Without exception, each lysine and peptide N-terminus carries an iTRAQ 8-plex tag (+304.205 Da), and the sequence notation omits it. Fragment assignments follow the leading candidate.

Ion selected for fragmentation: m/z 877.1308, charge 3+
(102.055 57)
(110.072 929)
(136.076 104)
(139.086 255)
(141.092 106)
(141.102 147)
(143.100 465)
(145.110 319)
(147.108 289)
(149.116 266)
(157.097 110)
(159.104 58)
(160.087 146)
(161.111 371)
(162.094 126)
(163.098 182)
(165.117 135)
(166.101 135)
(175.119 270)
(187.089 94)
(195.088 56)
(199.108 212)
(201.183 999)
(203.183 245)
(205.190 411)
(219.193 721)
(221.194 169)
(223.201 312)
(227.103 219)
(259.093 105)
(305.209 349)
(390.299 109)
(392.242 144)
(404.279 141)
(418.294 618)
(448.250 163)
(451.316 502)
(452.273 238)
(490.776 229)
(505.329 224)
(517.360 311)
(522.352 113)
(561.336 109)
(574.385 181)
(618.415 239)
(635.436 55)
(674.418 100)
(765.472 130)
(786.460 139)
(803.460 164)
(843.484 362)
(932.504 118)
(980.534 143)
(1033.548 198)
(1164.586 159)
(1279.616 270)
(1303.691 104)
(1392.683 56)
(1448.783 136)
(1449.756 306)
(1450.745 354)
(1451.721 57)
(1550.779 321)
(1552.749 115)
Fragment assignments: y1 +R = 175.119; y4 +SVS = 448.250; y5 +I = 561.336; y6 +L = 674.418; y7 +E = 803.460; y8 +E = 932.504; y9 +T = 1033.548; y10 +M = 1164.586; y11 +D = 1279.616; y12 +I = 1392.683; y14 +TG = 1550.779; b1 +L = 418.294; b2 +V = 517.360; b3 +G = 574.385; b5 +PN(deam) = 786.460; b6 +G = 843.484; b7 +H = 980.534; b7++ = 490.776; b12-NH3 = 1448.783; a1 = 390.299; Imm-E = 102.055; Imm-H = 110.072; cleaved tag = 305.209
ID: LVGPN(deam)GHVTGIDMTEELISVSR (0.98)
Mods: deamidation on N5
Calculated monoisotopic mass: 2628.3736 Da
Error: -1.1 ppm
Share of listed intensity explained: 37%
Cleavages seen: 17 of 21
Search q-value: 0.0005
Observed mass: 2628.371 Da

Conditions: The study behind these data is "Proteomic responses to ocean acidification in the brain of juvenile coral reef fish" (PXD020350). Sample from Acanthochromis polyacanthus. The study examines how elevated CO2 (short-term, long-term developmental and inter-generational exposure) affects the brain proteome of 5-week-old juvenile spiny damselfish whose parents were either behaviourally sensitive or tolerant to elevated CO2. Pools of three brains per treatment and parental phenotype were labelled with iTRAQ 8-plex, giving two experiments (two family lines) each mixing four CO2 treatments for two parental phenotypes. Experimental condition: material: whole brain; time: juvenile, 5 weeks old; extract: protein, tryptic peptides, SCX fractionated; mixed channels: control and elevated CO2 (short-term, long-term, inter-generational) for sensitive and tolerant parental phenotypes. For digestion, trypsin was used. The measurements were made on Q Exactive HF.